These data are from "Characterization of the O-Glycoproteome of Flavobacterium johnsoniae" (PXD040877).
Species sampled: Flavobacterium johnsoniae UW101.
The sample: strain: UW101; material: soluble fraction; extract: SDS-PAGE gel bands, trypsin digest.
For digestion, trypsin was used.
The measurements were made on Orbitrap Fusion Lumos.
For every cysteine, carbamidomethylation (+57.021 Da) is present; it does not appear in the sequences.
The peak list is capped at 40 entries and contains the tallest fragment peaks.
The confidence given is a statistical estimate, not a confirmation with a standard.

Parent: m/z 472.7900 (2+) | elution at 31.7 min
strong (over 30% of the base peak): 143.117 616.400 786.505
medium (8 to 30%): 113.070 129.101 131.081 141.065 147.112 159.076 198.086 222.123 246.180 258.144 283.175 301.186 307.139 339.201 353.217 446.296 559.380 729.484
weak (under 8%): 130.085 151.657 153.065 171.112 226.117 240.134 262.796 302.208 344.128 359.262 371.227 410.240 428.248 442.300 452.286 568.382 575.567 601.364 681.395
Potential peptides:
1) GTGIGLSIVK: 60%
2) GTGLGLSIVK: 35%
Fragment ions (top candidate):
- y6, 616.400
- y8, 786.505
- internal GI-CO, 143.117
- b3-H2O, 198.086
- y4, 446.296
- a2, 131.081
- b2, 159.076
- y2, 246.180
- y1, 147.112
- b2-H2O, 141.065
- y1-H2O, 129.101
- internal GLS, 258.144
- y7, 729.484
- y5, 559.380
- internal IGLS, 371.227
- internal GLS-H2O, 240.134
- y1-NH3, 130.085
- y3, 359.262
- internal GI, 171.112
- b8-H2O, 681.395